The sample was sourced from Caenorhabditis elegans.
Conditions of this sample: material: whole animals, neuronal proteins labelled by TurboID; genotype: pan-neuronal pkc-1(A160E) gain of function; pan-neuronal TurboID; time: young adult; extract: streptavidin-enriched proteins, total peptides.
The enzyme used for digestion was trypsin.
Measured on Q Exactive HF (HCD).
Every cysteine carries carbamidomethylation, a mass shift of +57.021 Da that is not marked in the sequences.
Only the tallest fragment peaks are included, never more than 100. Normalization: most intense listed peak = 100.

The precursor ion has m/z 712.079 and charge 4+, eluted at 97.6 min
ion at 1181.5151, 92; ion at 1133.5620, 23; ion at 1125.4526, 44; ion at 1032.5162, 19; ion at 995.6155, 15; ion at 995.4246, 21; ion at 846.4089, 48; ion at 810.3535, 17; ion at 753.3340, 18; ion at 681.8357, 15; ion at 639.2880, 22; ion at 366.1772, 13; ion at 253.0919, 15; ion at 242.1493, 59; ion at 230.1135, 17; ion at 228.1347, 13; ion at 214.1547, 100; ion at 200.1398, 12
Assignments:
200.1398  y2-H2O
228.1347  internal QV
230.1135  internal TQ
253.0919  b2
366.1772  b3
639.2880  b5
681.8357  y13++
753.3340  b7
810.3535  b8
846.4089  y8
1032.5162  y10
1125.4526  b11
1133.5620  y11
Hits:
#1 DHICLGGGEDAMQVTQTSVSAGHFEAK, probability 90%
PTMs: only the fixed ones | Formula: C118H185N35O43S2 | From protein: Eukaryotic translation initiation factor 3 subunit I (eif-3.I, Q965S8) | Protein positions: 244-270 | Precursor neutral mass: 2844.287 Da | Residues the ladder does not order: D1-H2, C4-L5, E9-A11, M12-V14, T15-Q16, S18-V19, S20-K27